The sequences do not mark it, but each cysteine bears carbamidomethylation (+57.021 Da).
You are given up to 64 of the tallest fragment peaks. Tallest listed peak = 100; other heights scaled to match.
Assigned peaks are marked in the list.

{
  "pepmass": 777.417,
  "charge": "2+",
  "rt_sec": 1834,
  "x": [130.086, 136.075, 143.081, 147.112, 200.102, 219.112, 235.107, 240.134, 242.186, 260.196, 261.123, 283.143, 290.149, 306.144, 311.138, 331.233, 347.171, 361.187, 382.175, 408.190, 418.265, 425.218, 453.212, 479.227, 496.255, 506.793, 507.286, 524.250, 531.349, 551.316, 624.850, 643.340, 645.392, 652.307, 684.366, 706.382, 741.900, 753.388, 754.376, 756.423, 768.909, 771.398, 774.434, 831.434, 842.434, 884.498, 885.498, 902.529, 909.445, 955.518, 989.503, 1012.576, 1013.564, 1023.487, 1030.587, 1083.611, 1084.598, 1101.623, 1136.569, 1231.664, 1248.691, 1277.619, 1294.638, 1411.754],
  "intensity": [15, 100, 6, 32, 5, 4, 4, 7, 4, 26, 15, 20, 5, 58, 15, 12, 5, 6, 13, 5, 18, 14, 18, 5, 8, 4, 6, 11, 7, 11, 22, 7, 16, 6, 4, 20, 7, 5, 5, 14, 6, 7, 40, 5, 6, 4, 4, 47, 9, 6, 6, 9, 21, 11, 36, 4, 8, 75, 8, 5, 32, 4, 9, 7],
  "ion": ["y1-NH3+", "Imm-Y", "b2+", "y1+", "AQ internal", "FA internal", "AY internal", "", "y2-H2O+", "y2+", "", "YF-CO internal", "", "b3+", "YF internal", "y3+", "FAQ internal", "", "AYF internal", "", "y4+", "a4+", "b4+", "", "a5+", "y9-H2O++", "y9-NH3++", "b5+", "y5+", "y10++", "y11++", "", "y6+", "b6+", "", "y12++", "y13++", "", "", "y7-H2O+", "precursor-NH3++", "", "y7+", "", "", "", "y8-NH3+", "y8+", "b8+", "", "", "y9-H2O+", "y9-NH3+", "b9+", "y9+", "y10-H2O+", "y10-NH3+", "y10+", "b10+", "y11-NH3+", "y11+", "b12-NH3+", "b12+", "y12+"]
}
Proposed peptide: AAYFAQKENLSALK
Estimated confidence: 0.99
Alternatives: none
Intensity explained: 89%
Cleavages seen: 13 of 13
From protein: RND efflux system, outer membrane lipoprotein, NodT family (Fjoh_3226, A5FEY6)
Location: 158-171
Taxon: Flavobacterium johnsoniae
Measured neutral mass: 1552.819 Da
Order not shown by the fragments: none

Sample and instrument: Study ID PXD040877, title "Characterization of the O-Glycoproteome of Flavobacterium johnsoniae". Species of origin: Flavobacterium johnsoniae UW101. Experimental condition: strain: UW101; extract: SDS-PAGE gel bands, trypsin digest. Peptides were produced with trypsin as the protease. The spectra were recorded on Orbitrap Fusion Lumos.